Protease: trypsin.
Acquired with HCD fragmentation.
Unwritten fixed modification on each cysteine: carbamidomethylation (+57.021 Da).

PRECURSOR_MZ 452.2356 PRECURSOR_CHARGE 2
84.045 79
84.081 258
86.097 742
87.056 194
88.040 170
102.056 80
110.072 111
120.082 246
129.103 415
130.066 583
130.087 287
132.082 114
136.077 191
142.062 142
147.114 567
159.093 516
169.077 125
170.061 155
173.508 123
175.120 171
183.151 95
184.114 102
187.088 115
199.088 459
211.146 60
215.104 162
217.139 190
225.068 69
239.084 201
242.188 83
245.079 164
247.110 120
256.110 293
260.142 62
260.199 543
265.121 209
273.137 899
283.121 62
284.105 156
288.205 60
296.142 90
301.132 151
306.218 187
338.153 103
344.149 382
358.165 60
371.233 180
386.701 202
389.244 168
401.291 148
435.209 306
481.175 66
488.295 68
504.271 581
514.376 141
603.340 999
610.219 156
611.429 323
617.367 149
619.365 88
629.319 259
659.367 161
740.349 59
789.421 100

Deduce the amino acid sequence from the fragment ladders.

The precursor appears at m/z 452.2356 with charge 2+; its neutral mass is 902.457 Da.

From a start of water plus a proton (19.018), the y ions read from the C-terminal end:
y1 147.114: +128.096 = K
y2 260.199: +113.085 = L/I
y3 389.244: +129.045 = E
y4 504.271: +115.027 = D
y5 603.340: +99.069 = V
y6 789.421: +186.081 = W
From the end of the y ladder to the whole peptide (MH+): 114.04 = N

The spectrum matches NWVDELK, whose calculated mass is 902.450 Da. These steps cannot tell L from I.

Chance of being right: 0.99
Peak identities:
84.05 imm E-H2O
84.08 imm K-NH3
86.10 imm L/I
87.06 a1+
88.04 imm D
102.06 imm E
129.10 y1-H2O+
130.09 y1-NH3+
147.11 y1+
159.09 imm W
215.10 internal VD
242.19 y2-H2O+
245.08 internal DE
260.20 y2+
273.14 a2+
283.12 b2-H2O+
284.11 b2-NH3+
301.13 b2+
344.15 internal VDE
358.17 internal DEL
371.23 y3-H2O+
386.70 y6-NH3++
389.24 y3+
504.27 y4+
603.34 y5+
789.42 y6+